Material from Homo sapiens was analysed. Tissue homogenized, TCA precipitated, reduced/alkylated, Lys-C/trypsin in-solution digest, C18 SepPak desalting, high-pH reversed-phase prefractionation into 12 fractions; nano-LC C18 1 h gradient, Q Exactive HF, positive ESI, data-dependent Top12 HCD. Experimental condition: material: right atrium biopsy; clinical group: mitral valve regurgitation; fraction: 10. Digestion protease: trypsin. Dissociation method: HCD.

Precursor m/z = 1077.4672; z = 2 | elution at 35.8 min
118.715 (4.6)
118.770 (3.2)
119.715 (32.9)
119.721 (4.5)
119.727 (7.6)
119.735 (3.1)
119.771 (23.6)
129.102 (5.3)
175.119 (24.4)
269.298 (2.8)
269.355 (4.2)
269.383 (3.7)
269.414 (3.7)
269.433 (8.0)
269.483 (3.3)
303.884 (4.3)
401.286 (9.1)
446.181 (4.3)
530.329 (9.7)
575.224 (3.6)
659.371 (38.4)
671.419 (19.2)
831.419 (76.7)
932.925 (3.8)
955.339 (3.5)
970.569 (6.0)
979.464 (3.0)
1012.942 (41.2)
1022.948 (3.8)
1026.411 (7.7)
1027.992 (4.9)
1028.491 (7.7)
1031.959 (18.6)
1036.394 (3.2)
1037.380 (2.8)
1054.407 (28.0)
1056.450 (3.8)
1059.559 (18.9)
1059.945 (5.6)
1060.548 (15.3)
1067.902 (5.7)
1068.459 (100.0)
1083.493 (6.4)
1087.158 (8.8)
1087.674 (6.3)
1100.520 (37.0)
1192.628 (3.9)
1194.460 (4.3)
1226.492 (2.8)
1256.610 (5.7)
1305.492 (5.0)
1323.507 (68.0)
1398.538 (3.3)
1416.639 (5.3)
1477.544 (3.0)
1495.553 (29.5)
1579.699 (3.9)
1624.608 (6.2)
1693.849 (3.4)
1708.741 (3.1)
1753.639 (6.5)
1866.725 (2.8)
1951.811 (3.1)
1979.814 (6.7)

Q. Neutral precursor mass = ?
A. 2152.920 Da, calculated as (m/z − 1.00728) × 2.

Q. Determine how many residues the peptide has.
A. The peptide has 18 residues.

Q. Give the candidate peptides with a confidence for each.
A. EC(+57.02)REYC(+57.02)GVPGDGDEELLR (firm)

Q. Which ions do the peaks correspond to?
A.
ion	m/z
y1	175.12
y3	401.29
y4	530.33
y5	659.37
y7	831.42
y10	1100.52
y12	1256.61
y13	1416.64
y14	1579.70
y15	1708.74
y16(2+)	932.93
y17(2+)	1012.94
b3	446.18
b4	575.22
b7	955.34
b8	1054.41
b11	1323.51
b13	1495.55
b14	1624.61
b15	1753.64
b16	1866.73
b17	1979.81
y10-NH3	1083.49
b8-H2O	1036.39
b8-NH3	1037.38
b11-H2O	1305.49
b13-H2O	1477.54
a8	1026.41
a17	1951.81
parent-H2O(2+)	1068.46

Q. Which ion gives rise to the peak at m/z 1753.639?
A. m/z 1753.639 is assigned as b15, that is, the first 15 residues (ECREYCGVPGDGDEE), charge 1+.

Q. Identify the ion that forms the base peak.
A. Peak at m/z 1068.459, assigned parent-H2O(2+): the whole peptide after loss of water.

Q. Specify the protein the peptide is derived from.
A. Protein AMBP (AMBP, P02760), residues 332 to 349.